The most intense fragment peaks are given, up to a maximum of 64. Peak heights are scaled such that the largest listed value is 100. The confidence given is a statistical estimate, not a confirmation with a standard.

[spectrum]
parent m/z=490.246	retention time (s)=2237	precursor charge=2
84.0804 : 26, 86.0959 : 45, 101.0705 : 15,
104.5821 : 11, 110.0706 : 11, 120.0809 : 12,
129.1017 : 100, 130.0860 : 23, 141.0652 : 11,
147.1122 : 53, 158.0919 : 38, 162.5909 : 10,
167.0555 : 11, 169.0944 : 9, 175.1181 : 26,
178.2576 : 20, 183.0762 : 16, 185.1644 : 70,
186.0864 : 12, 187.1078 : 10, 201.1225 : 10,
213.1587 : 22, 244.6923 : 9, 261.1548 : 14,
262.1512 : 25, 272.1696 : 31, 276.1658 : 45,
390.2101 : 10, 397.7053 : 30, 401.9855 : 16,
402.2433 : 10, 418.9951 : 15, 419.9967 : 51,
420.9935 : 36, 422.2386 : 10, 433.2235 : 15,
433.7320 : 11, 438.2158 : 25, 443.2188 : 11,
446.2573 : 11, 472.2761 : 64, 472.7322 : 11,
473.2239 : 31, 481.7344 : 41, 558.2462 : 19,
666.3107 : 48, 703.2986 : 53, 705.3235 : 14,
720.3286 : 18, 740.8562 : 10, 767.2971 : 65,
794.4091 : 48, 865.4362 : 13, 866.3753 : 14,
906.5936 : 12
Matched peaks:
m/z 147.11: y1
m/z 422.24: y3
m/z 666.31: y5
m/z 794.41: y6
m/z 397.71: y6++
m/z 865.44: y7
m/z 433.22: y7++
m/z 186.09: b2
m/z 443.22: b4
m/z 558.25: b5
m/z 705.32: b6
m/z 129.10: y1-H2O
m/z 130.09: y1-NH3
m/z 158.09: a2
m/z 481.73: parent-NH3++
m/z 84.08: immonium K-NH3
m/z 101.07: immonium Q
m/z 120.08: immonium F
Candidate sequences:
1. NAKEDFQK [0.99]
Cleavages seen: 7 of 7; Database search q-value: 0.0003; Stretches of unproven order: none

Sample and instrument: Sample conditions: organism: Saccharomyces cerevisiae. The digestion used trypsin. The spectra were recorded with HCD fragmentation.